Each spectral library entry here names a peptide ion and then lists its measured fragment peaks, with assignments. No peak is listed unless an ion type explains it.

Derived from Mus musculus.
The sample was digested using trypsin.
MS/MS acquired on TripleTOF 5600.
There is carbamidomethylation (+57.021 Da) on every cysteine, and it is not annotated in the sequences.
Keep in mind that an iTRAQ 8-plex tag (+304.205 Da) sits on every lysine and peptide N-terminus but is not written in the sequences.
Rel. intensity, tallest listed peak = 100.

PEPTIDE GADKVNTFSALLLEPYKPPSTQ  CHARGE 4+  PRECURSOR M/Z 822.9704
147.074 10 y1
248.121 9 y2
305.208 14 whole tag
362.232 9 b1
432.205 15 y4
433.276 7 b2
529.260 100 y5
548.294 22 b3
597.352 10 b6++
647.878 10 b7++
913.528 8 b12++
1079.669 12 b5
1221.660 12 y8
1441.816 10 b8
1510.845 17 b9-H2O
1528.854 24 b9
1571.886 10 b21++
1581.881 30 b10-H2O
1599.886 41 b10
1684.980 7 a11
1712.978 43 b11
Match probability: 99%

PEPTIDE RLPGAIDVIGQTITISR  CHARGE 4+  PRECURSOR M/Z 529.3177
158.093 7 y1-NH3
175.119 16 y1
186.089 4 int. GQ
187.145 15 int. TI-CO
215.140 9 int. TI
245.126 11 y2-NH3
262.151 6 y2
316.186 4 int. TIT
375.234 8 y3
454.231 5 int. PGAID
461.314 6 b1
476.282 40 y4
557.370 9 b2-NH3
589.365 18 y5
690.414 20 y6
728.471 5 b4
799.505 9 b5
857.477 7 y8-H2O
875.498 11 y8
912.588 7 b6
1027.616 100 b7
1126.688 6 b8
Match probability: 99%

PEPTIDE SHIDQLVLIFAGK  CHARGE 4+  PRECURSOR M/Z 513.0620
392.245 13 b1
451.315 16 y1
501.304 20 a2
508.336 31 y2
511.288 10 b2-H2O
529.305 12 b2
579.370 24 y3
642.377 9 b3
726.443 10 y4
757.412 32 b4
857.477 19 a5
885.472 100 b5
998.560 60 b6
1069.634 8 a7
1097.621 16 b7
Match probability: 99%

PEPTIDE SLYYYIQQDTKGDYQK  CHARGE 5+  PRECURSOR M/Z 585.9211
136.076 100 imm. Y
305.212 10 whole tag
392.243 27 b1
451.317 29 y1
477.329 10 a2
487.319 10 b2-H2O
505.323 37 b2
562.354 6 y2-NH3
579.372 4 y2
605.354 3 int. KGD
640.395 12 a3
668.393 40 b3
742.429 3 y3
831.448 23 b4
994.504 6 b5
Match probability: 99%